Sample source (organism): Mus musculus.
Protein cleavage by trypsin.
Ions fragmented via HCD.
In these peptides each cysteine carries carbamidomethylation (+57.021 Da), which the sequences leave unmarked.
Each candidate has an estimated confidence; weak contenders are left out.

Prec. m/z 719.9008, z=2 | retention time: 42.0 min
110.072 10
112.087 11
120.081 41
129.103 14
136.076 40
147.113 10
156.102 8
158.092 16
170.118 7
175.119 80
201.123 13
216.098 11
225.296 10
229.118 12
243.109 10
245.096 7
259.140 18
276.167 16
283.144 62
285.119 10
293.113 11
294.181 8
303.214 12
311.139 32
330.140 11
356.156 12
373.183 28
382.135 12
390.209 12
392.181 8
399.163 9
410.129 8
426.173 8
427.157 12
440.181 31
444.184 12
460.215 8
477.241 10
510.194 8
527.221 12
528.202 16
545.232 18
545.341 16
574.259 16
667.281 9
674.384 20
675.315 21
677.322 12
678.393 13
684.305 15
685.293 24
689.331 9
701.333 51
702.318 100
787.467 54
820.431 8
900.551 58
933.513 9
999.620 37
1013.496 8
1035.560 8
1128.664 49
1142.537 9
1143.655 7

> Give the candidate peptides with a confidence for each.
FYEVLLELEKR
Estimated confidence: near certain

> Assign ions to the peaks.
112.09 = imm. R-NH3; 120.08 = imm. F; 136.08 = imm. Y; 158.09 = y1-NH3; 175.12 = y1; 201.12 = int(EV-CO); 229.12 = int(EV); 283.14 = a2; 293.11 = int(YE); 303.21 = y2; 311.14 = b2; 392.18 = int(YEV); 440.18 = b3; 545.34 = y4; 674.38 = y5; 787.47 = y6; 900.55 = y7; 999.62 = y8; 1128.66 = y9

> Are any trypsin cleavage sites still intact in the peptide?
Missed cleavage count: 1; located after K10.

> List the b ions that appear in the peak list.
b2 and b3.

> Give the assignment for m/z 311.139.
m/z 311.139 = b2; the first 2 residues (FY), charge 1+.